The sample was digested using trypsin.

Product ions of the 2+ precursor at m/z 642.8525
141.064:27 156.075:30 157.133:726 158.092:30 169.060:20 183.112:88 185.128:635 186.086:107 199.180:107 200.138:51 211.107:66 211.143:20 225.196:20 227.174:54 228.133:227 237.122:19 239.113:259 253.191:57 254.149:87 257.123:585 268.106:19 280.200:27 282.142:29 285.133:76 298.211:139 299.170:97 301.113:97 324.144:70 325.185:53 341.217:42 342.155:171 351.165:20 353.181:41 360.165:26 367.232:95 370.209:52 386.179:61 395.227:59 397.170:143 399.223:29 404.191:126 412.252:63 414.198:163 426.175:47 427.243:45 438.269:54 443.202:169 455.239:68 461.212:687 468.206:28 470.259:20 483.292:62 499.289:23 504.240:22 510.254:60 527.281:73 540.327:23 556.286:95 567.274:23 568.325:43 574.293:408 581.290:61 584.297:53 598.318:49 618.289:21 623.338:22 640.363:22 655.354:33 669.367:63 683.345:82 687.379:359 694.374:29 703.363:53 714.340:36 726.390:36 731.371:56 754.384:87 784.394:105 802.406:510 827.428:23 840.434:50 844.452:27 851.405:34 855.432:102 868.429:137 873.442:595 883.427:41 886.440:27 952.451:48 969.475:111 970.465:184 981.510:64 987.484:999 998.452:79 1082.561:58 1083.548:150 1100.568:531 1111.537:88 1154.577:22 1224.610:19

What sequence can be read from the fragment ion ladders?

The precursor at m/z 642.8525 with charge 2+ has a neutral mass of 1283.690 Da.

The y ladder begins at 19.018 (water plus a proton) and is read from the C-terminus:
y2 257.123: +238.105 = possibly H + T
y3 404.191: +147.068 = F
y4 461.212: +57.021 = G
y5 574.293: +113.081 = L/I
y6 687.379: +113.086 = L/I
y7 802.406: +115.027 = D
y8 873.442: +71.036 = A
y9 987.484: +114.042 = N
y10 1100.568: +113.084 = L/I
From: last y ion; to: whole peptide (MH+); difference: 184.13 = possibly A + L/I

b ladder, starting at 1.007 for a proton, read from the N-terminus:
b2 185.128: +184.121 = possibly A + L/I
b3 298.211: +113.083 = L/I
b4 412.252: +114.041 = N
b5 483.292: +71.040 = A
b6 598.318: +115.026 = D

From these steps alone: [184.121]LNADLLGF[238.105]. I and L are not distinguished.

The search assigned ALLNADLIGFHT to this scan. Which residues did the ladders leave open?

The gap of 184.121 is AL, calculated 184.121.
The gap of 238.105 is HT, calculated 238.107.
Peptide mass: 1283.687 Da (calculated).

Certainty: secure, 99%
Identified fragments: 987.484 y9+, 157.133 a2+, 461.212 y4+, 185.128 b2+, 873.442 y8+, 257.123 y2+, 1100.568 y10+, 802.406 y7+, 574.293 y5+, 687.379 y6+, 239.113 y2-H2O+, 228.133 int LN, 970.465 y9-NH3+, 342.155 int GFH, 443.202 y4-H2O+, 414.198 int LNAD, 1083.548 y10-NH3+, 298.211 b3+, 404.191 y3+, 969.475 y9-H2O+, 186.086 int NA, 199.180 int LL-CO, 784.394 y7-H2O+, 855.432 y8-H2O+, 299.170 int LNA, 301.113 int NAD, 556.286 y5-H2O+, 285.133 int FH, 455.239 int IGFH, 412.252 b4+, 669.367 y6-H2O+, 483.292 b5+, 581.290 b6-NH3+, 386.179 y3-H2O+, 395.227 b4-NH3+, 1082.561 y10-H2O+, 227.174 int LL, 200.138 int LN-CO, 598.318 b6+, 341.217 int LLN, 158.092 int NA-CO, 399.223 int DLIG, 694.374 b7-NH3+, 280.200 b3-H2O+